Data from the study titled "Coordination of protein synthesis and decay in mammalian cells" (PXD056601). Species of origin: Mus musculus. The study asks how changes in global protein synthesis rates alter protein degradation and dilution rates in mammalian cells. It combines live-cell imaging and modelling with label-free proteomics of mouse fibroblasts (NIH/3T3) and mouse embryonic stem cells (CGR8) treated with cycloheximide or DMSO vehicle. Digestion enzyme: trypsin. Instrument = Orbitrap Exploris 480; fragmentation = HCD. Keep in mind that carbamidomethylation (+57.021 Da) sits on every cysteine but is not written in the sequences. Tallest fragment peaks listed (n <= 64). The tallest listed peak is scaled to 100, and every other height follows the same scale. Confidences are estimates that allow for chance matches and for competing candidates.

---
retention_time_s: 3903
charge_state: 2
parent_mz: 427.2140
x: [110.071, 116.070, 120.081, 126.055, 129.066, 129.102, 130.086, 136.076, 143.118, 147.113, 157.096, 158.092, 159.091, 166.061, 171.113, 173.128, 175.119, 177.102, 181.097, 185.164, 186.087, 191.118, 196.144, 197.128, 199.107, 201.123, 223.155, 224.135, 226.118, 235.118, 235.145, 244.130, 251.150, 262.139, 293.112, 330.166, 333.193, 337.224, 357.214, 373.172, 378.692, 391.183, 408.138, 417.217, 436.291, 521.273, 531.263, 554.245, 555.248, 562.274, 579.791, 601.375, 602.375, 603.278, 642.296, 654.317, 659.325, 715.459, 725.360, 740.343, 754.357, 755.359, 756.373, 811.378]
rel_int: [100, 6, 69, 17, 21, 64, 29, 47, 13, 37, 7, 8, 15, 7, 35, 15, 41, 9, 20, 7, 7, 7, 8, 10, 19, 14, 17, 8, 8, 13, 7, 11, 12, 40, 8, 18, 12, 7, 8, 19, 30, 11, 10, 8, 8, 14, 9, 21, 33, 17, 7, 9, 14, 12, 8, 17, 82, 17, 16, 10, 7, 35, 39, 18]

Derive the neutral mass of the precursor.
852.413 Da, obtained as 2 × (m/z − 1.00728).

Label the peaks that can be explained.
y1 (147.113), y2 (333.193), y4 (521.273), y6 (725.360), b2 (129.066), b3 (186.087), y1-H2O (129.102), y1-NH3 (130.086), y3-NH3 (417.217), a3 (158.092), F immonium (120.081), W immonium (159.091)

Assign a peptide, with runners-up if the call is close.
GAGFSTWK, 0.98

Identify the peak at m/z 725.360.
Peak at m/z 725.360, assigned y6: the last 6 residues (GFSTWK), charge 1+.

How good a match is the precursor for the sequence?
Calculation gives m/z 427.2138, hence an error of +0.5 ppm.

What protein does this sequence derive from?
Zinc transporter ZIP11 (Slc39a11, Q8BWY7), residues 254 to 261.